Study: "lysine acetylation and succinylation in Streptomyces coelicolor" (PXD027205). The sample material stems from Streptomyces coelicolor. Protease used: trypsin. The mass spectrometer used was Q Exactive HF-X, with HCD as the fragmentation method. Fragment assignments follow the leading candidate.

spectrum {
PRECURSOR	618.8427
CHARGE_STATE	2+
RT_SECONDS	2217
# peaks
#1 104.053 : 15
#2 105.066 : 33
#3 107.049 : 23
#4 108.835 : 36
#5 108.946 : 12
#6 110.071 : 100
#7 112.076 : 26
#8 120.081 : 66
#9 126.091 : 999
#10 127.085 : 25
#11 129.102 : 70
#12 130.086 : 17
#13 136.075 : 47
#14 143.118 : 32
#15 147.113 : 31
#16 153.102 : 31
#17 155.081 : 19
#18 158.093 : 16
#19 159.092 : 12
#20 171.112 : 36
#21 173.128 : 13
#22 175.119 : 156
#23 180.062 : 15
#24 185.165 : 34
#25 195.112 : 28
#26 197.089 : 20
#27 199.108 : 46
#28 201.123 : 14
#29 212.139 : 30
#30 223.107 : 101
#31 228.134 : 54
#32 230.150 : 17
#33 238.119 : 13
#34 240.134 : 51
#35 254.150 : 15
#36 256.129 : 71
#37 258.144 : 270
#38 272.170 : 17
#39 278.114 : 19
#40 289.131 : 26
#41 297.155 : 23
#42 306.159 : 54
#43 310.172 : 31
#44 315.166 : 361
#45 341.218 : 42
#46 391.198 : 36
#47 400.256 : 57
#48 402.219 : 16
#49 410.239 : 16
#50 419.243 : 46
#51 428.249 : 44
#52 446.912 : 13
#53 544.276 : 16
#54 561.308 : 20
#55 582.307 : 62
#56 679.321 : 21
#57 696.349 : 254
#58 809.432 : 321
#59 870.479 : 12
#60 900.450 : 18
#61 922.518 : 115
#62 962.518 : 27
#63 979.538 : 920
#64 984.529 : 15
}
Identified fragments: 175.119 is y1 | 306.159 is y2 | 419.243 is y3 | 582.307 is y4 | 696.349 is y5 | 809.432 is y6 | 922.518 is y7 | 979.538 is y8 | 258.144 is b2 | 315.166 is b3 | 428.249 is b4 | 158.093 is y1-NH3 | 289.131 is y2-NH3 | 402.219 is y3-NH3 | 679.321 is y5-NH3 | 962.518 is y8-NH3 | 240.134 is b2-H2O | 297.155 is b3-H2O | 410.239 is b4-H2O | 230.150 is a2 | 400.256 is a4 | 171.112 is internal-GL | 228.134 is internal-K(+42.01)G | 278.114 is internal-NY | 341.218 is internal-K(+42.01)GL | 391.198 is internal-INY | 104.053 is M immonium | 126.091 is K(ac)-NH3 immonium | 136.075 is Y immonium | 143.118 is K(ac) immonium
Match: SK(+42.01)GLINYLMR
Reliability: 0.99
Other candidates: nothing close
PTMs: acetylation on K2 | Chemical formula: C55H93N15O15S | Theoretical neutral mass: 1235.6696 Da | Precursor error: +1.0 ppm | Intensity explained: 80% | Organism: Streptomyces coelicolor